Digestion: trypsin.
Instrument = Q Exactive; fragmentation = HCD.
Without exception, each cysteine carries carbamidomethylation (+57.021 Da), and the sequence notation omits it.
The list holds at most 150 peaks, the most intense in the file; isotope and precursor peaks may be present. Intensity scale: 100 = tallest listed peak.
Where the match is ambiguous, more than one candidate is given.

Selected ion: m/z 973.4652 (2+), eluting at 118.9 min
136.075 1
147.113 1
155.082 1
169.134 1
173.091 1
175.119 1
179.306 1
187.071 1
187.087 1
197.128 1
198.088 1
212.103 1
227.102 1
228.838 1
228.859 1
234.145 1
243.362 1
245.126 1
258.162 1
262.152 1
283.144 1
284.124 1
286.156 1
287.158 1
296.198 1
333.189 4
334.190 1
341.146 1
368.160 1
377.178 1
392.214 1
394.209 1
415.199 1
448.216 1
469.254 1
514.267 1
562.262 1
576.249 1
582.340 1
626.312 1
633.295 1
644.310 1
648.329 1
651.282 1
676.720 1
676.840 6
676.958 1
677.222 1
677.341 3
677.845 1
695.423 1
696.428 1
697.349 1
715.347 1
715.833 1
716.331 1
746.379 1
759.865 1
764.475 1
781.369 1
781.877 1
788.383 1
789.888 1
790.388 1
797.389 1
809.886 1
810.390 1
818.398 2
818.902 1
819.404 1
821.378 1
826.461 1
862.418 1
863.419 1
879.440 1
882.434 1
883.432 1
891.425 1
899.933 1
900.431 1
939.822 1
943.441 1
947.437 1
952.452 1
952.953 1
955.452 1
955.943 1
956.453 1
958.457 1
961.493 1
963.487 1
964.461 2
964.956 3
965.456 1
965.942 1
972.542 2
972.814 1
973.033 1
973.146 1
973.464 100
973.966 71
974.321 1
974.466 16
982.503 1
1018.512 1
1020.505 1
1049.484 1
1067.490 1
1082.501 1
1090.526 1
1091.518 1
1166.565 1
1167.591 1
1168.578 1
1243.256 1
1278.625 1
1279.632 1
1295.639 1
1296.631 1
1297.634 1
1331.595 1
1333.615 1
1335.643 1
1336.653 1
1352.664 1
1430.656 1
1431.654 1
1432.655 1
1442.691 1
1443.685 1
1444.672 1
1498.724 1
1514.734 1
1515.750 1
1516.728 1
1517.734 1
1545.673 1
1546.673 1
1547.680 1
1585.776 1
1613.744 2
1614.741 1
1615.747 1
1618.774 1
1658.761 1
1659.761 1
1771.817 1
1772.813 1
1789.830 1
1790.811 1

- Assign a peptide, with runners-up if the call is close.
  {"FYGPEGPYGVFAGRDASR": 0.99}

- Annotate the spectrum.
  y1 at 175.119; y2 at 262.152; y3 at 333.189; y4 at 448.216; y8 at 879.440; y12 at 1295.639; y12 2+ at 648.329; y13 at 1352.664; y13 2+ at 676.840; y15 2+ at 789.888; y16 2+ at 818.398; y17 2+ at 899.933; b3 at 368.160; b6 at 651.282; b10 at 1067.490; b14 at 1498.724; b15 at 1613.744; b17 at 1771.817; y2-NH3 at 245.126; y6-NH3 at 644.310; y7-NH3 at 715.347; y8-NH3 at 862.418; y9-NH3 at 961.493; y10-NH3 at 1018.512; y12-NH3 at 1278.625; y13-NH3 at 1335.643; y15-NH3 2+ at 781.369; y16-NH3 at 1618.774; y16-NH3 2+ at 809.886; y17-NH3 2+ at 891.425; b5-H2O at 576.249; b10-H2O at 1049.484; a2 at 283.144; precursor-H2O 2+ at 964.461; precursor 2+ at 973.464; GP internal at 155.082; EG internal at 187.071; PE internal at 227.102; GPE internal at 284.124; GPEG internal at 341.146; imm Y at 136.075; y3 isotope at 334.190; y13 2+ isotope at 677.341; y13 2+ 2nd isotope at 677.845; y15-NH3 2+ isotope at 781.877; y15 2+ isotope at 790.388; y16-NH3 2+ isotope at 810.390; y16 2+ isotope at 818.902; y16 2+ 2nd isotope at 819.404; y8-NH3 isotope at 863.419; y17 2+ isotope at 900.431; precursor-H2O 2+ isotope at 964.956; precursor-H2O 2+ 2nd isotope at 965.456; precursor 2+ isotope at 973.966; precursor 2+ 2nd isotope at 974.466; y12-NH3 isotope at 1279.632; y13-NH3 isotope at 1336.653; b15 isotope at 1614.741; b15 2nd isotope at 1615.747; b17 isotope at 1772.813

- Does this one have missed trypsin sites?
  The chain stayed uncut after R14, which makes 1.

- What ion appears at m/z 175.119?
  m/z 175.119 is y1: the last residue (R), charge 1+.